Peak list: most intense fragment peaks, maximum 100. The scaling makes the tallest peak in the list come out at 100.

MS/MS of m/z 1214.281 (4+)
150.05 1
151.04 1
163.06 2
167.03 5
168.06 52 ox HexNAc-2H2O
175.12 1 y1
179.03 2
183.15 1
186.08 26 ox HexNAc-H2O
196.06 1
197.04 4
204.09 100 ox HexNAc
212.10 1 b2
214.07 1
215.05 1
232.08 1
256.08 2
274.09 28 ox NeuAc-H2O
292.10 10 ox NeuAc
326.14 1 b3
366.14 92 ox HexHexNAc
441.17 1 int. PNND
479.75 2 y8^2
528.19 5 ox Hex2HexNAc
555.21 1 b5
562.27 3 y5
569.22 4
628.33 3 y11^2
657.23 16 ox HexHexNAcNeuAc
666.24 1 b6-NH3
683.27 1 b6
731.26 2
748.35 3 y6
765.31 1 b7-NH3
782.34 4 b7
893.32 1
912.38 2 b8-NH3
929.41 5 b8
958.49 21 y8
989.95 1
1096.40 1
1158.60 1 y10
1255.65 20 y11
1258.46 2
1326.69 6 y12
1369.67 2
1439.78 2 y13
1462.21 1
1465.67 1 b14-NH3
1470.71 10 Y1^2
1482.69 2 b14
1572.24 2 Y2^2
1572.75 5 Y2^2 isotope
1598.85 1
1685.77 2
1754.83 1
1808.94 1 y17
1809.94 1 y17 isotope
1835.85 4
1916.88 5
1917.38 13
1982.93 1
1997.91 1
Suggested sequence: NPNNDQVFPN(+2116.76)GTLAPSIPIWGGSWR - probable
PTMs: an N-glycan of composition HexNAc5Hex5NeuAc1 on N10
Formula: C205H313N41O94
Monoisotopic mass: 4853.0972 Da
Matched intensity: 87%
Residues whose order the peaks leave open: N1-P2, N4-D5, P9-T12, S16-I17, P18-I19, G21-W24

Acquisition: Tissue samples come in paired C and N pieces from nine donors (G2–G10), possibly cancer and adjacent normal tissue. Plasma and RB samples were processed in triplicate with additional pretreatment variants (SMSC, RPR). The enzyme used for digestion was trypsin. These are HCD spectra.